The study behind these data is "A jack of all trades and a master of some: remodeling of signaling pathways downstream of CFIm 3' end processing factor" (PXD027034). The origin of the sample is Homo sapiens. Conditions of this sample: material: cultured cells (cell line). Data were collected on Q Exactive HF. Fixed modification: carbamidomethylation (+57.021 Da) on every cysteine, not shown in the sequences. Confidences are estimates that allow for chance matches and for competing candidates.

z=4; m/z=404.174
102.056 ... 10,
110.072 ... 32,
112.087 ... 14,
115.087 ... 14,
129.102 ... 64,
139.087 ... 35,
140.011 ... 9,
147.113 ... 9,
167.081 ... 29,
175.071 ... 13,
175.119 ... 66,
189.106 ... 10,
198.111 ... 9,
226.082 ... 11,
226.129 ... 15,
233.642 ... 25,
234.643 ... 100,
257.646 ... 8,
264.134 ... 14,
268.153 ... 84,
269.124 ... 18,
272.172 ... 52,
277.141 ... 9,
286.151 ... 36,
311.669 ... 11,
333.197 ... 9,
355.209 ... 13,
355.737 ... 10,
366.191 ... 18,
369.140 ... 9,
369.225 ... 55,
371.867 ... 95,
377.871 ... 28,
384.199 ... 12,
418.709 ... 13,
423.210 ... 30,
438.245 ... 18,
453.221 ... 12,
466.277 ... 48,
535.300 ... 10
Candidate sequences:
1. ERHPCS[+79.9663]PSDHRR 98%
Molecular formula: C60H97N26O23PS; Calculated mass: 1612.6678 Da; Intensity explained: 32%; Protein match: Serine/arginine-rich splicing factor 12 (SRSF12, Q8WXF0); Organism: Homo sapiens
Explained peaks: 234.643 = y3^2 | 175.119 = y1 | 286.151 = b2 | 110.072 = H immonium | 423.210 = b3 | 269.124 = b2-NH3 | 226.129 = y3-NH3^2 | 112.087 = R-NH3 immonium | 418.709 = y7-H3PO4^2 | 384.199 = y6^2 | 102.056 = a1